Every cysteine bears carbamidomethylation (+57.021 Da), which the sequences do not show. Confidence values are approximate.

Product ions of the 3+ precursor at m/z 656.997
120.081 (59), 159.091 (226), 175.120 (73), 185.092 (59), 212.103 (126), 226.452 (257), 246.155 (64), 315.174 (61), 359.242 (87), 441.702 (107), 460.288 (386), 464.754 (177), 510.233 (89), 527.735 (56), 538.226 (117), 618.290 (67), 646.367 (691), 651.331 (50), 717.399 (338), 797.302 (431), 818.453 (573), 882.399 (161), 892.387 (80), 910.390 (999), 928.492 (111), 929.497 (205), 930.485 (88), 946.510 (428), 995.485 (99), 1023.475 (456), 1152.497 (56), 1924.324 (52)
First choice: DDGLHGSDLIQTAWTLAR
Confidence: 99%
Monoisotopic mass: 1967.9701 Da | Bond coverage: 11 of 17 | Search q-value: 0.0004 | Measured neutral mass: 1967.969 Da | Residues whose order the peaks leave open: D1-H5, G6-D8
Marked peaks:
159.091	imm W
175.120	y1
246.155	y2
315.174	y5-NH3++
359.242	y3
460.288	y4
464.754	y8-H2O++
510.233	a5
538.226	b5
646.367	y5
717.399	y6
797.302	b8
818.453	y7
882.399	a9
892.387	b9-H2O
910.390	b9
928.492	y8-H2O
946.510	y8
995.485	a10
1023.475	b10

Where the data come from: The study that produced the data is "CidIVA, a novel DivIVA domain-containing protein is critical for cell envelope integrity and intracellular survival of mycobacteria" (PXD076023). Sample conditions: organism: Mycobacterium smegmatis; material: cell lysate immunoprecipitate; treatment: anti-FLAG pull-down; time: 12 h growth. Protease: trypsin. Instrument used: orbitrap. Fragmentation used: HCD.